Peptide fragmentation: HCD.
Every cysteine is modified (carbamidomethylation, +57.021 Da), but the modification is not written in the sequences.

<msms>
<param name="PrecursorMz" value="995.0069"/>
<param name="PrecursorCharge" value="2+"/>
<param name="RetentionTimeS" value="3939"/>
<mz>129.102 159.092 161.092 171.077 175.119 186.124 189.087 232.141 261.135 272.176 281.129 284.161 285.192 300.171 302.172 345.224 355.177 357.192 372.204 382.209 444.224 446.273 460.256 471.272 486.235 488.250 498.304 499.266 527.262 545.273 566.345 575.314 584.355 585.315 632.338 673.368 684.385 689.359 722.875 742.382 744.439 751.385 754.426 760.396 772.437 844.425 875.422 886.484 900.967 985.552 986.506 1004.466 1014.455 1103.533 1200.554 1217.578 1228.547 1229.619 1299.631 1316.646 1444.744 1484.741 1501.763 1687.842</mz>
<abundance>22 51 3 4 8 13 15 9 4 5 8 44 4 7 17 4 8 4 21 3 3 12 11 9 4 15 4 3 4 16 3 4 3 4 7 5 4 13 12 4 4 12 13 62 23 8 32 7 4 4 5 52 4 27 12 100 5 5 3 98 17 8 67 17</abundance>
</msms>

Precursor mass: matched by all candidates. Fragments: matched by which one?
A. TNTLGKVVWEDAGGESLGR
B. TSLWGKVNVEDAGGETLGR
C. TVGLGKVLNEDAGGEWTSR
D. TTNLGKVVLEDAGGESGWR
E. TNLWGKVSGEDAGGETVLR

Option B, TSLWGKVNVEDAGGETLGR. The number of matched b and y ions is 3 for A, 29 for B, 1 for C, 2 for D and 3 for E.

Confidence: 99%
Peak assignments: 175.119 is y1+ | 232.141 is y2+ | 345.224 is y3+ | 446.273 is y4+ | 575.314 is y5+ | 632.338 is y6+ | 689.359 is y7+ | 760.396 is y8+ | 875.422 is y9+ | 1004.466 is y10+ | 1103.533 is y11+ | 1217.578 is y12+ | 1316.646 is y13+ | 1444.744 is y14+ | 722.875 is y14++ | 1501.763 is y15+ | 751.385 is y15++ | 1687.842 is y16+ | 844.425 is y16++ | 900.967 is y17++ | 189.087 is b2+ | 302.172 is b3+ | 488.250 is b4+ | 545.273 is b5+ | 673.368 is b6+ | 772.437 is b7+ | 886.484 is b8+ | 985.552 is b9+ | 1229.619 is b11+ | 742.382 is y8-H2O+ | 1200.554 is y12-NH3+ | 1299.631 is y13-NH3+ | 1484.741 is y15-NH3+ | 171.077 is b2-H2O+ | 284.161 is b3-H2O+ | 527.262 is b5-H2O+ | 754.426 is b7-H2O+ | 161.092 is a2+ | 460.256 is a4+ | 744.439 is a7+ | 186.124 is internal-GK | 272.176 is internal-LW-CO | 285.192 is internal-GKV | 300.171 is internal-LW | 357.192 is internal-LWG | 372.204 is internal-WGK | 444.224 is internal-SLWG | 471.272 is internal-WGKV | 159.092 is Imm-W